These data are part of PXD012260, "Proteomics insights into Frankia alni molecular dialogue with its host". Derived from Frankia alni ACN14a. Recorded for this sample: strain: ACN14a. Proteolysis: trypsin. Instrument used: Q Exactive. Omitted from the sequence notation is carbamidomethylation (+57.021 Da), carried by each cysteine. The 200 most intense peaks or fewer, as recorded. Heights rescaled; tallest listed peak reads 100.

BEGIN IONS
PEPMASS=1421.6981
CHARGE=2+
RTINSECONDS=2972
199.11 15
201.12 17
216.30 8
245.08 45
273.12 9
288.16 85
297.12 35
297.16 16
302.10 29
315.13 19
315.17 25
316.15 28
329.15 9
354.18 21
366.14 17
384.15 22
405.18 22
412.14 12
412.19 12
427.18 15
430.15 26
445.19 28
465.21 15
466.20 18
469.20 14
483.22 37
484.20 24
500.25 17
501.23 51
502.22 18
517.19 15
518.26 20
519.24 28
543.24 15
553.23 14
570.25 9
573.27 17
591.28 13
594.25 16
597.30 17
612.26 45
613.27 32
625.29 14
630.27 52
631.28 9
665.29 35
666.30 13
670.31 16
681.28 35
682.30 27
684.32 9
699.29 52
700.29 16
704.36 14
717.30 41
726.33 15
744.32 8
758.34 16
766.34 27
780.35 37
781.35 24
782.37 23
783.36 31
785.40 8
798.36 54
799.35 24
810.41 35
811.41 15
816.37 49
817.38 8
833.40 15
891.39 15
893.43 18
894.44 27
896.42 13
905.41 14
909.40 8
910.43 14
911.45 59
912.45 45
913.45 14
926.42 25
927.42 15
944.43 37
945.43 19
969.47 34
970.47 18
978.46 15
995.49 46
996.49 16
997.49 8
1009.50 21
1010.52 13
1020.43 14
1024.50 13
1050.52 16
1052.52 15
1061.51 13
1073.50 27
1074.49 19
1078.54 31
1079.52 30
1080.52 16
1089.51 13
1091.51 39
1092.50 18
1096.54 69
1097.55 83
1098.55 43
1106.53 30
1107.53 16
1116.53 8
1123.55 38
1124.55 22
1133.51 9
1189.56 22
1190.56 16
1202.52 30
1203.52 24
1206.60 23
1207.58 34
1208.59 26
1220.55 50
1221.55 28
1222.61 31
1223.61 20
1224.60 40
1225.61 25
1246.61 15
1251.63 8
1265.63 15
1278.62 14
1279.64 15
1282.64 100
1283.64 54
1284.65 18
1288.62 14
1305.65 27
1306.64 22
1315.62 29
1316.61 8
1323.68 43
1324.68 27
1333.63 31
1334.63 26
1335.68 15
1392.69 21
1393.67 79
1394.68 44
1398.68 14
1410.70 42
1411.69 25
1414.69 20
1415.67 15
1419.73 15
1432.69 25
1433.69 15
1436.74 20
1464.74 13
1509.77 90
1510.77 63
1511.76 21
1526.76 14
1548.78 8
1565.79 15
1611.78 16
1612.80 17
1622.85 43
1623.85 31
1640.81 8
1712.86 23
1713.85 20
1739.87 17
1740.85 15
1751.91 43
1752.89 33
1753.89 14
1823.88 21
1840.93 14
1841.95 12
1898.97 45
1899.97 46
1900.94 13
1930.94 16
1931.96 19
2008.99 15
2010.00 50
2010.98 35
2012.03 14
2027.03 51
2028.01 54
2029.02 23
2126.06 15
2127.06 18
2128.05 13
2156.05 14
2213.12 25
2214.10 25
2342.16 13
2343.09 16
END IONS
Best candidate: SLDEGQSVQFEIVQGQKGPQADNVTPA (0.99)
Chemical formula: C121H192N34O45
Calculated monoisotopic mass: 2841.3781 Da
Precursor mass error: +1.3 ppm
Backbone bonds with an ion: 19 of 26
Source protein: Major cold shock protein, ssDNA-binding property (cspA, Q0RAX7)
Protein positions: 41-67
Protein's organism: Frankia alni
Observed mass: 2841.382 Da
Order not shown by the fragments: S1-L2, G15-Q16, P19-Q20, A21-D22, N23-V24, T25-A27
Peak identities:
m/z 199.11: internal TP
m/z 201.12: b2+
m/z 245.08: internal DE
m/z 273.12: internal GQS
m/z 288.16: y3+
m/z 297.12: internal EGQ-H2O
m/z 297.16: internal PQA
m/z 302.10: internal DEG
m/z 315.13: internal EGQ
m/z 315.17: internal QSV
m/z 316.15: b3+
m/z 329.15: internal DNV
m/z 354.18: internal GPQA
m/z 405.18: internal QFE
m/z 427.18: b4-H2O+
m/z 445.19: b4+
m/z 484.20: b5-H2O+
m/z 502.22: b5+
m/z 518.26: internal QFEI
m/z 612.26: b6-H2O+
m/z 613.27: b6-H2O+ isotope
m/z 625.29: internal PQADNV
m/z 630.27: b6+
m/z 631.28: b6+ isotope
m/z 670.31: y7-NH3+
m/z 699.29: b7-H2O+
m/z 717.30: b7+
m/z 798.36: b8-H2O+
m/z 799.35: b8-NH3+
m/z 816.37: b8+
m/z 817.38: b8+ isotope
m/z 894.44: y9-H2O+
m/z 926.42: b9-H2O+
m/z 927.42: b9-H2O+ isotope
m/z 944.43: b9+
m/z 945.43: b9+ isotope
m/z 969.47: y10+
m/z 970.47: y10+ isotope
m/z 1073.50: b10-H2O+
m/z 1078.54: b20++
m/z 1091.51: b10+
m/z 1097.55: y11+
m/z 1098.55: y11+ isotope
m/z 1202.52: b11-H2O+
m/z 1203.52: b11-H2O+ isotope
m/z 1220.55: b11+
m/z 1221.55: b11+ isotope
m/z 1265.63: y13-NH3+
m/z 1282.64: y13+
m/z 1283.64: y13+ isotope
m/z 1284.65: y13+ 2nd isotope
m/z 1315.62: b12-H2O+
m/z 1333.63: b12+
m/z 1334.63: b12+ isotope
m/z 1392.69: y14-H2O+
m/z 1393.67: y14-NH3+
m/z 1394.68: y14-NH3+ isotope
m/z 1410.70: y14+
m/z 1414.69: b13-H2O+
m/z 1415.67: b13-NH3+
m/z 1432.69: b13+
m/z 1433.69: b13+ isotope
m/z 1509.77: y15+
m/z 1510.77: y15+ isotope
m/z 1511.76: y15+ 2nd isotope
m/z 1622.85: y16+
m/z 1623.85: y16+ isotope
m/z 1751.91: y17+
m/z 1898.97: y18+
m/z 1899.97: y18+ isotope
m/z 1930.94: b18+
m/z 1931.96: b18+ isotope
m/z 2008.99: y19-H2O+
m/z 2010.00: b19-H2O+
m/z 2027.03: y19+
m/z 2126.06: y20+
m/z 2127.06: y20+ isotope
m/z 2156.05: b20+
m/z 2213.12: y21+
m/z 2342.16: b22+